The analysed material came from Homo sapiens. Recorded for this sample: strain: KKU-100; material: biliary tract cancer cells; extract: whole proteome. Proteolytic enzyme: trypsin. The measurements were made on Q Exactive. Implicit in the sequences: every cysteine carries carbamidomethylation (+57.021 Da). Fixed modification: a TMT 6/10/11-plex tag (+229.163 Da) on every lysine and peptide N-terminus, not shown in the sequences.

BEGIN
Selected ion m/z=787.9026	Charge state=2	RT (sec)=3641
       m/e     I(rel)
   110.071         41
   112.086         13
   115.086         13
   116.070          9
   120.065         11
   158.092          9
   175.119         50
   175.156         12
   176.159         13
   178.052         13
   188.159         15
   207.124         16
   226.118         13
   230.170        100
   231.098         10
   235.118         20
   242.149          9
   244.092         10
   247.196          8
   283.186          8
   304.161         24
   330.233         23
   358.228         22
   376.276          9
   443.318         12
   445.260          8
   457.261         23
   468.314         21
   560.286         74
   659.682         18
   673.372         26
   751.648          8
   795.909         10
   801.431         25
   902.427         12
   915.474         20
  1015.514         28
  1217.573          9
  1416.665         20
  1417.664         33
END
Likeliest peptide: QSDIQNLNEER
How sure: confident, 99%
Calculated mass: 1573.7899 Da | Share of listed intensity explained: 56% | Bond coverage: 8 of 10 | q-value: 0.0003 | Organism: Homo sapiens | Precursor neutral mass: 1573.791 Da
Fragment annotation: 112.09 (imm(R-NH3)); 158.09 (y1-NH3); 175.12 (y1); 230.17 (tag ion); 242.15 (internal IQ); 244.09 (internal NE); 304.16 (y2); 330.23 (a1); 358.23 (b1); 445.26 (b2); 560.29 (b3); 673.37 (b4); 801.43 (b5); 902.43 (y7); 915.47 (b6); 1015.51 (y8); 1217.57 (y10)